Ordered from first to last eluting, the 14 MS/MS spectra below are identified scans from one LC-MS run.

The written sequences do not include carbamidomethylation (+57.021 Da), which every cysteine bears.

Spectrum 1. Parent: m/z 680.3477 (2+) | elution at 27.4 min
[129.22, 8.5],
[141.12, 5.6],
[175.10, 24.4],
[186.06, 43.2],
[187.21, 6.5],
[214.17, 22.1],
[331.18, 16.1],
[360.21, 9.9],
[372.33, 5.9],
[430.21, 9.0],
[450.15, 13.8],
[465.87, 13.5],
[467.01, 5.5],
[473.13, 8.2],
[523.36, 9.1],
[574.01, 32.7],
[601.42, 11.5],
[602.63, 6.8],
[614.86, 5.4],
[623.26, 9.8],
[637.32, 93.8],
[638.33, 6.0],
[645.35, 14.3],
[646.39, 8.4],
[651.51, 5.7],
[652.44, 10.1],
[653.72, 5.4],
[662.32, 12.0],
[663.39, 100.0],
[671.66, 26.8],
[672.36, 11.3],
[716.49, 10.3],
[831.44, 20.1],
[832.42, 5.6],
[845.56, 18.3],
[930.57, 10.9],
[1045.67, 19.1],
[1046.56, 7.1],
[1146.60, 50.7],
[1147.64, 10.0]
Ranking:
1) NVTDVDDKINAR, secure
Identified fragments: 175.10: y1; 186.06: a2; 214.17: b2; 360.21: y3; 430.21: b4; 465.87: y8 2+; 523.36: y9 2+; 574.01: y10 2+; 601.42: y5; 623.26: y11 2+; 671.66: precursor-H2O 2+; 716.49: y6; 831.44: y7; 832.42: y7 isotope; 930.57: y8; 1045.67: y9; 1046.56: y9 isotope; 1146.60: y10; 1147.64: y10 isotope

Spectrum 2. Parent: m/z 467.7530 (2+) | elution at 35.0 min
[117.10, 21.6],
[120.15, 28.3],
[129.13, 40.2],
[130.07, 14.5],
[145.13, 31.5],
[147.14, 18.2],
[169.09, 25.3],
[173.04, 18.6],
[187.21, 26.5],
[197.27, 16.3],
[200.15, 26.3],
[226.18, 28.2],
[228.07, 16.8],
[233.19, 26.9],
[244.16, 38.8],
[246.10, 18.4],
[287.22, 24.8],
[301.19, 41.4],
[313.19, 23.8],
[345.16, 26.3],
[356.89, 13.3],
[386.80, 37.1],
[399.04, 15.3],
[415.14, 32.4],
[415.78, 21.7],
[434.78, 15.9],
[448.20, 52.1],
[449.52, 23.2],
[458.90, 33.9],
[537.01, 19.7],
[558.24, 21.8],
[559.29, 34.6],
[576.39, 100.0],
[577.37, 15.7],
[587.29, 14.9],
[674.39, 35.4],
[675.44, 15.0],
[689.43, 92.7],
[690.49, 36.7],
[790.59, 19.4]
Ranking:
1) SGTLQFGPK, secure
Identified fragments: 117.10: a2; 120.15: immonium F; 129.13: y1-H2O; 145.13: b2; 147.14: y1; 226.18: y2-H2O; 228.07: b3-H2O; 244.16: y2; 246.10: b3; 301.19: y3; 345.16: y6 2+; 448.20: y4; 458.90: precursor-H2O 2+; 576.39: y5; 577.37: y5 isotope; 689.43: y6; 690.49: y6 isotope; 790.59: y7

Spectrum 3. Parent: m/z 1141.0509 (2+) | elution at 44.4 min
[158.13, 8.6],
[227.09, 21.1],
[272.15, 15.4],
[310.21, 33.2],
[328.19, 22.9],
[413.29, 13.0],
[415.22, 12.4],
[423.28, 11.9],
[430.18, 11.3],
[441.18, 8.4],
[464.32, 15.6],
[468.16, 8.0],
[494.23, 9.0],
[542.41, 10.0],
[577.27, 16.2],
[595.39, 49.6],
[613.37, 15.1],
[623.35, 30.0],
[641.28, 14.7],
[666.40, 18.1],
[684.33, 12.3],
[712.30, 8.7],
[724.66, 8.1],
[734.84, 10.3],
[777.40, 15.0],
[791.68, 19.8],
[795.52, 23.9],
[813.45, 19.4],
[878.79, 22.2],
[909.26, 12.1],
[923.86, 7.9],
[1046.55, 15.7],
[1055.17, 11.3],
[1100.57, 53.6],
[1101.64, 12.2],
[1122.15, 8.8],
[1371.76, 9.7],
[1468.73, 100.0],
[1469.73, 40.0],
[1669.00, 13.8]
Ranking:
1) TAPETIAEPAAEPANETSASAPR, probable
Identified fragments: 158.13: y1-NH3; 272.15: y2; 413.29: y4-NH3; 430.18: y4; 595.39: b6-H2O; 613.37: b6; 666.40: b7-H2O; 684.33: b7; 734.84: y15 2+; 795.52: b8-H2O; 813.45: b8; 1055.17: y21 2+; 1100.57: y11; 1101.64: y11 isotope; 1371.76: y14; 1468.73: y15; 1469.73: y15 isotope; 1669.00: y17

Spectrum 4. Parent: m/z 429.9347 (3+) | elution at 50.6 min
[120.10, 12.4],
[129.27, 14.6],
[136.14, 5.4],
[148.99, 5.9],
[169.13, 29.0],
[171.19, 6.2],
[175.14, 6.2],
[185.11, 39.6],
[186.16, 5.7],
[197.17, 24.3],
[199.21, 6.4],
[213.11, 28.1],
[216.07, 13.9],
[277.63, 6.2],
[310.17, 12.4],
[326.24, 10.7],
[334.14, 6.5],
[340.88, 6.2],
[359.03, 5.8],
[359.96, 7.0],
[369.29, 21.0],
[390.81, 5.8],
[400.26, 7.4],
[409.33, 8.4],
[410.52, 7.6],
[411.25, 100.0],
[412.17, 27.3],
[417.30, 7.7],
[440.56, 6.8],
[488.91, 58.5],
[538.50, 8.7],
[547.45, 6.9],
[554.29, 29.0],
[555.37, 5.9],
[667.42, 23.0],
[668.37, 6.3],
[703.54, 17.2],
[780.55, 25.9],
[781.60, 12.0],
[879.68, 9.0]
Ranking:
1) IVVPVLLHNQR, secure
Identified fragments: 175.14: y1; 185.11: a2; 213.11: b2; 277.63: y4 2+; 334.14: y5 2+; 390.81: y6 2+; 400.26: y3-NH3; 409.33: b4; 417.30: y3; 440.56: y7 2+; 488.91: y8 2+; 538.50: y9 2+; 554.29: y4; 555.37: y4 isotope; 667.42: y5; 668.37: y5 isotope; 780.55: y6; 781.60: y6 isotope; 879.68: y7

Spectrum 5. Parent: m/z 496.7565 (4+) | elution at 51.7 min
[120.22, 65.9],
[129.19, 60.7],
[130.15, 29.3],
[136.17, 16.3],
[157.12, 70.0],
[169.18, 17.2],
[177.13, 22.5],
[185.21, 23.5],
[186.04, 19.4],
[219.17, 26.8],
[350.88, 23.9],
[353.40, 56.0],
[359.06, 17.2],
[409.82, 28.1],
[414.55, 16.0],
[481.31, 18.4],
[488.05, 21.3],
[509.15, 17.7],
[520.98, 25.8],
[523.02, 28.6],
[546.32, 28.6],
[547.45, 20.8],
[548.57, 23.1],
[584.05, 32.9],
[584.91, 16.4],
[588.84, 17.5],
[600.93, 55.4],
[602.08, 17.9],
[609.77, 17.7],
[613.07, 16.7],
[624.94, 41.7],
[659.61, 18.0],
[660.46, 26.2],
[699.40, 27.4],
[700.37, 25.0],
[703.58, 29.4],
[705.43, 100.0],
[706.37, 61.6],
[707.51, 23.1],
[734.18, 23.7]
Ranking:
1) LAGFEKDGYGKLPVCMAK, probable
Identified fragments: 120.22: immonium F; 129.19: y1-H2O; 136.17: immonium Y; 157.12: a2; 185.21: b2; 353.40: y6 2+; 409.82: b8 2+ or y7 2+; 509.15: y4; 584.05: y10 2+ or b11 2+; 600.93: y16 3+; 705.43: y6; 734.18: y13 2+

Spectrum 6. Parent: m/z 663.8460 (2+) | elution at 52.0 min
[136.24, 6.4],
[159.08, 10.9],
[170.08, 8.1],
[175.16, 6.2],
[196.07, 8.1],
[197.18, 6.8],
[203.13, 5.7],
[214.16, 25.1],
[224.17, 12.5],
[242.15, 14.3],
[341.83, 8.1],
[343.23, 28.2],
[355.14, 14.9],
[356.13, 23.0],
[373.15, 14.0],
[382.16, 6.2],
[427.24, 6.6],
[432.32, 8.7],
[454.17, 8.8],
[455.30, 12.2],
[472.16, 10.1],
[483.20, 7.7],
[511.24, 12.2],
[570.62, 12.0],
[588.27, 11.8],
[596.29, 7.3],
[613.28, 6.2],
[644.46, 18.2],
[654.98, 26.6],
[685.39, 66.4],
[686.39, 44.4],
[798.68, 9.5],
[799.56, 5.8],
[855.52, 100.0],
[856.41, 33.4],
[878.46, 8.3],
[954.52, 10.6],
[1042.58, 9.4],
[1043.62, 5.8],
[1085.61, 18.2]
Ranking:
1) QIMVPNPDVTGR, secure
Identified fragments: 175.16: y1; 214.16: a2 or y2-H2O; 224.17: b2-H2O; 242.15: b2; 355.14: b3-H2O; 356.13: b3-NH3; 373.15: b3; 432.32: y4; 454.17: b4-H2O; 455.30: b4-NH3; 472.16: b4; 644.46: y6; 654.98: precursor-H2O 2+; 855.52: y8; 856.41: y8 isotope; 878.46: b8-NH3; 954.52: y9; 1085.61: y10

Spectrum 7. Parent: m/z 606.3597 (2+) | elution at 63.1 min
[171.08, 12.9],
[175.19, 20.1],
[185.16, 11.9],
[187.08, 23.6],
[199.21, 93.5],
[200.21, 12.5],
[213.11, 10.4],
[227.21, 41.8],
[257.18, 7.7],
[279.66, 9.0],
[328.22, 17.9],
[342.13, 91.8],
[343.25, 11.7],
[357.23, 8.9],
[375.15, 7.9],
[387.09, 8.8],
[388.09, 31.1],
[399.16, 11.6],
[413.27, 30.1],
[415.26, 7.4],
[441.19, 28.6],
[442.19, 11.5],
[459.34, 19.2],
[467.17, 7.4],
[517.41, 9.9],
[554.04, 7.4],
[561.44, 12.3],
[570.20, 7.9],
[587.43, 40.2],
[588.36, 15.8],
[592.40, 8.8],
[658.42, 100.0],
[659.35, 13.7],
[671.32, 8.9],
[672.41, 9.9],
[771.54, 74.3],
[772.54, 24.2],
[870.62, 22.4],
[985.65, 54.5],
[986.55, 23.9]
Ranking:
1) LLDVIAQAGGVR, secure
Identified fragments: 175.19: y1; 199.21: a2; 227.21: b2; 257.18: y2-NH3; 342.13: b3; 459.34: y5; 587.43: y6; 588.36: y6 isotope; 658.42: y7; 659.35: y7 isotope; 771.54: y8; 772.54: y8 isotope; 870.62: y9; 985.65: y10; 986.55: y10 isotope

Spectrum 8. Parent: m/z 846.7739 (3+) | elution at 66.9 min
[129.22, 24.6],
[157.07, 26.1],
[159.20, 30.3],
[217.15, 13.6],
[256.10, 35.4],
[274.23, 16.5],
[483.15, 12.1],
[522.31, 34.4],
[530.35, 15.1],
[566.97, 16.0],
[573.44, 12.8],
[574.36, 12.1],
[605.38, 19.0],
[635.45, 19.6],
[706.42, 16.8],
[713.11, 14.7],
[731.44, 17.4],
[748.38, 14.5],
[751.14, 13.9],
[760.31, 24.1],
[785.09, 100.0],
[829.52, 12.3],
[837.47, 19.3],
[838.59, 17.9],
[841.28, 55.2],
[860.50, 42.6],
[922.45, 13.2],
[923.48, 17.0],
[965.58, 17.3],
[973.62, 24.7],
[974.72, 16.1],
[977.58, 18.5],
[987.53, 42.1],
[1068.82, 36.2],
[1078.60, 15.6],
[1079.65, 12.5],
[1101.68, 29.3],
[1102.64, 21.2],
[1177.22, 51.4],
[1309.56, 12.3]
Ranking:
1) SVSEYGDKVSAADKGAIESAITALR, probable
Identified fragments: 157.07: y1-H2O; 159.20: a2; 256.10: b3-H2O; 274.23: b3; 483.15: b9 2+; 573.44: y5; 605.38: b6-H2O; 713.11: y21 3+; 731.44: y7; 751.14: b23 3+; 785.09: y23 3+; 860.50: y8; 965.58: b9; 973.62: y9; 974.72: y9 isotope; 987.53: y20 2+; 1068.82: y21 2+; 1101.68: y11; 1102.64: y11 isotope; 1309.56: b13

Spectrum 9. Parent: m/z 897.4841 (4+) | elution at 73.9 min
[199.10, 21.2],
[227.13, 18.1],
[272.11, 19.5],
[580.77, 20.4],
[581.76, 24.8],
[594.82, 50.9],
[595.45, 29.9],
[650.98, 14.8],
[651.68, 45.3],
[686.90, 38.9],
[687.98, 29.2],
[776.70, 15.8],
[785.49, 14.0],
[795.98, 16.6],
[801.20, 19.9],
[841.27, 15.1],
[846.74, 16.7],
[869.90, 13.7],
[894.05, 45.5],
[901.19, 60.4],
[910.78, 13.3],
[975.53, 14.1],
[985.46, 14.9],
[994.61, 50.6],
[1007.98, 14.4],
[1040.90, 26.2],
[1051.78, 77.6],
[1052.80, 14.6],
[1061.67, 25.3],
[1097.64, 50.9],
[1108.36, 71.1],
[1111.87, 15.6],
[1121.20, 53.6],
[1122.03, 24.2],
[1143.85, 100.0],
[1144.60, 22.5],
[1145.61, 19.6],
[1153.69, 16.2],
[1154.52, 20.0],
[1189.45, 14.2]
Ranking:
1) LIAGLDRPSAGHIALDGEPITGPHPGVGLVFQEPR, probable
Identified fragments: 199.10: a2; 227.13: b2; 272.11: y2; 594.82: b12 2+; 651.68: b13 2+; 686.90: b14 2+; 795.98: y15 2+; 801.20: b16 2+; 894.05: b18 2+; 901.19: y17 2+; 994.61: b10; 1051.78: y20 2+ or b11; 1097.64: y32 3+; 1108.36: y21 2+; 1121.20: y33 3+; 1143.85: y22 2+

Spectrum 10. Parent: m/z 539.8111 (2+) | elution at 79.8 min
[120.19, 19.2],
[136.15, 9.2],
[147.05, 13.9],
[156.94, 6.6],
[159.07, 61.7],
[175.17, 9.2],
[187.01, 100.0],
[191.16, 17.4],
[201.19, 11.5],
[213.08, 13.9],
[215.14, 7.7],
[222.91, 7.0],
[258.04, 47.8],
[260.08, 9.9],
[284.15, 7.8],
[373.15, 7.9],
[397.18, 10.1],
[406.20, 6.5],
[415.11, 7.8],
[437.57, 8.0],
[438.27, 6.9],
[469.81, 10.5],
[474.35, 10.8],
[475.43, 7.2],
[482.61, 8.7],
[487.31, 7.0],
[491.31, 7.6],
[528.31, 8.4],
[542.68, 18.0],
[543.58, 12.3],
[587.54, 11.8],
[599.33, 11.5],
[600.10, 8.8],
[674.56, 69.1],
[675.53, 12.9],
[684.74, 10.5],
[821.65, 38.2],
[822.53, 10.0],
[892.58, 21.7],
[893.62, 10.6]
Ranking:
1) DAAFSLTILK, secure
Identified fragments: 120.19: immonium F; 147.05: y1; 159.07: a2; 187.01: b2; 258.04: b3; 260.08: y2; 373.15: y3; 474.35: y4; 482.61: y9 2+; 587.54: y5; 674.56: y6; 675.53: y6 isotope; 821.65: y7; 822.53: y7 isotope; 892.58: y8; 893.62: y8 isotope

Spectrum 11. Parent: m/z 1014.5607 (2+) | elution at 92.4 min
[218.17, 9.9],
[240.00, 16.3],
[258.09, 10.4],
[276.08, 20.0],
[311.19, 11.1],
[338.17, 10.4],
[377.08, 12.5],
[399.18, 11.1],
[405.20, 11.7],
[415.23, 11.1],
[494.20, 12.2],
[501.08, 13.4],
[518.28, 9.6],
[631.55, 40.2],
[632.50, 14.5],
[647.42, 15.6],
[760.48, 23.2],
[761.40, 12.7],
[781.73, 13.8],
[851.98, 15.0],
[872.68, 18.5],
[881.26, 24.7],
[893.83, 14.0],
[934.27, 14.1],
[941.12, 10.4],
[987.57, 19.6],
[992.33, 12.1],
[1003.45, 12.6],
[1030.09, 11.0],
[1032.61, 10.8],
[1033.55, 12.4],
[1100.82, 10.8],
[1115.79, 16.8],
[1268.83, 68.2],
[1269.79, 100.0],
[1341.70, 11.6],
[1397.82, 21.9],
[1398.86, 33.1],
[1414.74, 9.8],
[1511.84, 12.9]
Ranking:
1) FKELIEPLADALGAAVGASR, probable
Identified fragments: 258.09: b2-H2O; 276.08: b2; 405.20: b3; 494.20: y11 2+; 518.28: b4; 631.55: b5 or y7; 760.48: b6; 761.40: b6 isotope; 872.68: y10; 941.12: y19 2+; 987.57: y11; 1268.83: y14; 1397.82: y15 or b13

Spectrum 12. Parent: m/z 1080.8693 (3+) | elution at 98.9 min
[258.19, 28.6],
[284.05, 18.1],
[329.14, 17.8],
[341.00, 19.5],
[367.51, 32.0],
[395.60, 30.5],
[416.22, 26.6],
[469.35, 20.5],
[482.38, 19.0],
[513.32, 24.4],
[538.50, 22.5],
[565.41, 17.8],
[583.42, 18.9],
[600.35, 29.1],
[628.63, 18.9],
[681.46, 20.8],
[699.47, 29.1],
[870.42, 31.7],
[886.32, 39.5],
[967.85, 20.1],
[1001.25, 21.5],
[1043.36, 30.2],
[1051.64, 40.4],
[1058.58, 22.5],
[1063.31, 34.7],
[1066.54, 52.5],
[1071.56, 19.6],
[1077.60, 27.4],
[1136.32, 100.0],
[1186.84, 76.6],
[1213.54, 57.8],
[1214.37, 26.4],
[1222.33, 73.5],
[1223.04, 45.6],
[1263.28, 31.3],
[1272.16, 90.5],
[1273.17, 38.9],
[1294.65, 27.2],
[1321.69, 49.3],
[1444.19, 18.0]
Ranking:
1) GETQALVVATLGTGEDEQFIDALEGTYKER, probable
Identified fragments: 416.22: b4; 600.35: b6; 681.46: b7-H2O; 699.47: b7; 1066.54: y9; 1136.32: y20 2+; 1186.84: y21 2+; 1222.33: y22 2+; 1294.65: y11

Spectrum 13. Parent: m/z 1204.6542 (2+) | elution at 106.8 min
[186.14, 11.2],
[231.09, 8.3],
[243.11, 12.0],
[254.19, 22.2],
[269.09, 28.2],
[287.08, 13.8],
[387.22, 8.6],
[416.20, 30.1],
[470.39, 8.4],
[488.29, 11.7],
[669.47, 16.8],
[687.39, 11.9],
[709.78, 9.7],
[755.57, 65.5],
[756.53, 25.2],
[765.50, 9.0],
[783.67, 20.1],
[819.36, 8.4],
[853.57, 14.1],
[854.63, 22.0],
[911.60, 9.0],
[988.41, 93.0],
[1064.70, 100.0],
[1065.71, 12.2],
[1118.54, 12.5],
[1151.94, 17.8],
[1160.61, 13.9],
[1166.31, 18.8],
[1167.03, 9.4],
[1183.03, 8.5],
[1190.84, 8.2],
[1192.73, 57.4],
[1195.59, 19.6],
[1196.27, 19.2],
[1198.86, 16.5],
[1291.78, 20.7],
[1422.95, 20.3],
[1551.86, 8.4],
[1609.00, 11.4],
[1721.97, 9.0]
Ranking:
1) NATFPGVIGEMVQPIVPAVLEAR, secure
Identified fragments: 186.14: b2; 269.09: b3-H2O; 287.08: b3; 416.20: b4-H2O; 470.39: y4-H2O; 488.29: y4; 669.47: b7-H2O; 687.39: b7; 755.57: y7; 756.53: y7 isotope; 854.63: y8; 988.41: y19 2+; 1064.70: y10; 1065.71: y10 isotope; 1192.73: y11; 1195.59: precursor-H2O 2+; 1291.78: y12; 1422.95: y13; 1551.86: y14; 1609.00: y15; 1721.97: y16

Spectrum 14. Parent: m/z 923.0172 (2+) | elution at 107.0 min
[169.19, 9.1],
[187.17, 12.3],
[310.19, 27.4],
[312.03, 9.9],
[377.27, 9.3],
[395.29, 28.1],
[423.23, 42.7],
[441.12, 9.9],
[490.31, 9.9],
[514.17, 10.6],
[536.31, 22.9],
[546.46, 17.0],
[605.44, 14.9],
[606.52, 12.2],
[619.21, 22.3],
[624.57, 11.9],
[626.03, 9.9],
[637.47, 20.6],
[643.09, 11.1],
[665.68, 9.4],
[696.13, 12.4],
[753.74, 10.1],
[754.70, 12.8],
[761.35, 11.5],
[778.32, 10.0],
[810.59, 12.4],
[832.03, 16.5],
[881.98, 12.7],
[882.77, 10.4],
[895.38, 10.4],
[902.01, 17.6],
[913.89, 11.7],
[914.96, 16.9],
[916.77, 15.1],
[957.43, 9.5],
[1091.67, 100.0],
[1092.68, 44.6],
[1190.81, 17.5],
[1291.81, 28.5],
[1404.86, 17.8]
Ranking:
1) EPTIITVPLAGFAAAFAR, probable
Identified fragments: 310.19: b3-H2O; 423.23: b4-H2O; 536.31: b5-H2O; 546.46: y11 2+; 637.47: b6-H2O; 754.70: b7; 810.59: y8; 1091.67: y11; 1190.81: y12; 1291.81: y13; 1404.86: y14

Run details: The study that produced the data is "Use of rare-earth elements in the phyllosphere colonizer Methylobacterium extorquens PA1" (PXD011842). The sample comes from Methylorubrum extorquens PA1. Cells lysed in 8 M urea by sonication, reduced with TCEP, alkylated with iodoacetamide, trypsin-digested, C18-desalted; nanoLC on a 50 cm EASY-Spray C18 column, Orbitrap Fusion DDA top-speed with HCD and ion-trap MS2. Sample details: strain: PA1; material: bacterial cells. Protein cleavage by trypsin. Run on Orbitrap Fusion, fragmented with HCD. Fragments were measured at unit resolution, so match them within 0.5 m/z.